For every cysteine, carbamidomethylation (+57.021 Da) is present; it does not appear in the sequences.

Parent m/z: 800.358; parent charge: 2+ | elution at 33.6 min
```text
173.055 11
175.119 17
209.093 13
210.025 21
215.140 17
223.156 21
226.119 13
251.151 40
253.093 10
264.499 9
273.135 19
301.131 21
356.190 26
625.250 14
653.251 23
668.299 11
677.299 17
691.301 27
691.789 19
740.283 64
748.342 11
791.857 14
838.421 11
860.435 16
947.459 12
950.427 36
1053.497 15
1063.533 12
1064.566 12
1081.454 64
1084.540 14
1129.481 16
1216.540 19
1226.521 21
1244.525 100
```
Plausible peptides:
#1 DGVEDHSPLMYHIS	almost certain
Theoretical neutral mass: 1598.7035 Da
Explained intensity: 69%
Bonds covered: 8 of 13
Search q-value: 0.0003
Protein: Inositol 1,4,5-trisphosphate-gated calcium channel ITPR3 (ITPR3, Q14573)
Stretches of unproven order: D1-G2, V3-D5, P8-L9, I13-S14
Annotated peaks: 173.055 = b2; 223.156 = HI-CO internal; 251.151 = HI internal; 253.093 = DH internal; 273.135 = YH-CO internal; 301.131 = YH internal; 356.190 = y3; 653.251 = b6; 691.301 = b12++; 740.283 = b7; 791.857 = precursor-NH3++; 860.435 = y7; 947.459 = y8; 950.427 = b9; 1081.454 = b10; 1084.540 = y9; 1226.521 = b11-H2O; 1244.525 = b11

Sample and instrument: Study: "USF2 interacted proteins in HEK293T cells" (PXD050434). In terms of species, the sample is from Homo sapiens. Sample conditions: strain: HEK293T; material: cells; genotype: overexpression of GFP-USF2; treatment: GFP-Trap pull-down (bait GFP-USF2); extract: GFP-Trap eluate. Protein digestion was performed with trypsin. Mass spectrometer: Orbitrap Exploris 240. Fragmentation method: HCD.